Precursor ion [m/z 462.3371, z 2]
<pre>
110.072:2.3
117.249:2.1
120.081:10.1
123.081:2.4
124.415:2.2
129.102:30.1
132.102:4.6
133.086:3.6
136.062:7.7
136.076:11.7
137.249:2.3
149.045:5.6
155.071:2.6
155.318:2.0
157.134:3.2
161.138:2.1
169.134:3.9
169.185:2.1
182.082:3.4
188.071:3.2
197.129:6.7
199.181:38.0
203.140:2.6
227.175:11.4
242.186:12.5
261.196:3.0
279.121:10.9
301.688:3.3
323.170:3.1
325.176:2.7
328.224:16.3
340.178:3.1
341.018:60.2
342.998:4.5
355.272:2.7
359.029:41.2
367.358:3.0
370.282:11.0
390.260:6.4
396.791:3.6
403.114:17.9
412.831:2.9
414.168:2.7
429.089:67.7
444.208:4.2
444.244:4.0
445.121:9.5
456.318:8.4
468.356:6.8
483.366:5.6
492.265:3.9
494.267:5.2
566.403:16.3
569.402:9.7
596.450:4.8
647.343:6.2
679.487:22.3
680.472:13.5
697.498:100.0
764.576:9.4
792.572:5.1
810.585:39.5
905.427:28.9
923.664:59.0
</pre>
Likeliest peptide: ILKLKPVL, 99%
Modifications: none
Elemental formula: C46H86N10O9
Theoretical neutral mass: 922.6579 Da
Error: +1.9 ppm
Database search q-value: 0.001
Protein: Probable helicase senataxin (SETX, Q7Z333)
Location: 2462-2469
Taxon: Homo sapiens
Measured neutral mass: 922.660 Da
Residues whose order the peaks leave open: P6-V7
Peak identities:
132.102,y1
328.224,y3
456.318,y4
569.402,y5
697.498,y6
810.585,y7
227.175,b2
355.272,b3
468.356,b4
596.450,b5
792.572,b7
396.791,b7²⁺
680.472,y6-NH3
199.181,a2
764.576,a7
923.664,precursor
370.282,int KLK
483.366,int LKLK

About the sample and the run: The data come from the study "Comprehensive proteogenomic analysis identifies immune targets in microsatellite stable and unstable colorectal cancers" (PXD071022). The sample comes from Homo sapiens. Recorded for this sample: material: primary tumor tissue (colon); clinical group: colorectal signet ring cell carcinoma; extract: HLA class I peptides (W6/32 immunoprecipitation). The samples were not digested with a protease. Measurements were performed with Orbitrap Ascend as the instrument.